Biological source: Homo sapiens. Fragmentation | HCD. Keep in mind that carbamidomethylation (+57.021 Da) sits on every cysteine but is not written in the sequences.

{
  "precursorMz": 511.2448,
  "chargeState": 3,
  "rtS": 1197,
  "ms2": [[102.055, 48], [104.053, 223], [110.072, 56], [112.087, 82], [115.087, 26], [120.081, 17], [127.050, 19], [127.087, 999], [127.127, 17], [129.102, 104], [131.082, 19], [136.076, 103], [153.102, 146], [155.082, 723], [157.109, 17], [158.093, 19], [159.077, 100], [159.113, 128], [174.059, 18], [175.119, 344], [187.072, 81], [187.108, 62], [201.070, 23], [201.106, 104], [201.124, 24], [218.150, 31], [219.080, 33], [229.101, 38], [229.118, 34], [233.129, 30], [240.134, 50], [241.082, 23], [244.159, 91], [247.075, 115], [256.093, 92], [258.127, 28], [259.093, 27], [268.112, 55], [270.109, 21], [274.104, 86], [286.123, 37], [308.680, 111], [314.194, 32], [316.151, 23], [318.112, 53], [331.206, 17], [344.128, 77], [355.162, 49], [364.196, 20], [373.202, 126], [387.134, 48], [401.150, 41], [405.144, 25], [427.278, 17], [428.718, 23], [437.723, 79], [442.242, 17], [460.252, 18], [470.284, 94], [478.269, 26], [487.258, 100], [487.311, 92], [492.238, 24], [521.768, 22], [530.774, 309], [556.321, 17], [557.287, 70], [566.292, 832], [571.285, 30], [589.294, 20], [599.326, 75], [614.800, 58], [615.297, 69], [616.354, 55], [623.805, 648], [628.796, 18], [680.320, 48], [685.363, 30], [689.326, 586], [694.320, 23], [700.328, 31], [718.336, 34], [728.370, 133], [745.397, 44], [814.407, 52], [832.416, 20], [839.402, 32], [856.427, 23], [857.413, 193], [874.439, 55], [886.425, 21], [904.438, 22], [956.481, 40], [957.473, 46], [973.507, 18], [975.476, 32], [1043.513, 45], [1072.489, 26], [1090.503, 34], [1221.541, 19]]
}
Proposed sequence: GPMDASVEEEGVRR, probability 99%
Formula: C61H102N20O24S | Theoretical neutral mass: 1530.7097 Da | Share of listed intensity explained: 85% | Cleavages seen: 11 of 13 | Taxon: Homo sapiens | Precursor neutral mass: 1530.713 Da | Residues whose order the peaks leave open: G11-R13
Fragment ions: 102.06 (immonium E) | 104.05 (immonium M) | 112.09 (immonium R-NH3) | 127.09 (a2) | 131.08 (int(AS-CO)) | 155.08 (b2) | 157.11 (y1-H2O) | 158.09 (y1-NH3) | 159.08 (int(AS)) | 159.11 (int(SV-CO)) | 175.12 (y1) | 187.07 (int(DA)) | 187.11 (int(SV)) | 201.11 (int(PM-CO)) | 201.12 (int(VE-CO)) | 219.08 (int(MD-CO)) | 229.10 (int(PM)) | 229.12 (int(VE)) | 241.08 (int(EE-H2O)) | 244.16 (y4^2) | 247.08 (int(MD)) | 256.09 (int(DAS-H2O)) | 258.13 (a3) | 259.09 (int(EE)) | 268.11 (b3-H2O) | 274.10 (int(DAS)) | 286.12 (b3) | 308.68 (y5^2) | 314.19 (y2-NH3) | 316.15 (int(SVE)) | 318.11 (int(MDA)) | 344.13 (int(PMD)) | 364.20 (y6-H2O^2) | 373.20 (y6^2) | 401.15 (b4) | 405.14 (int(MDAS)) | 428.72 (y7-H2O^2) | 437.72 (y7^2) | 442.24 (int(EGVR)) | 470.28 (y4-NH3) | 487.26 (y8^2) | 487.31 (y4) | 492.24 (y13^3) | 521.77 (y9-H2O^2) | 530.77 (y9^2) | 557.29 (y10-H2O^2) | 566.29 (y10^2) | 599.33 (y5-NH3) | 614.80 (y11-H2O^2) | 615.30 (y11-NH3^2) | 616.35 (y5) | 623.81 (y11^2) | 680.32 (y12-H2O^2) | 689.33 (y12^2) | 728.37 (y6-NH3) | 745.40 (y6) | 856.43 (y7-H2O) | 857.41 (y7-NH3) | 874.44 (y7) | 956.48 (y8-NH3) | 973.51 (y8) | 1043.51 (y9-NH3)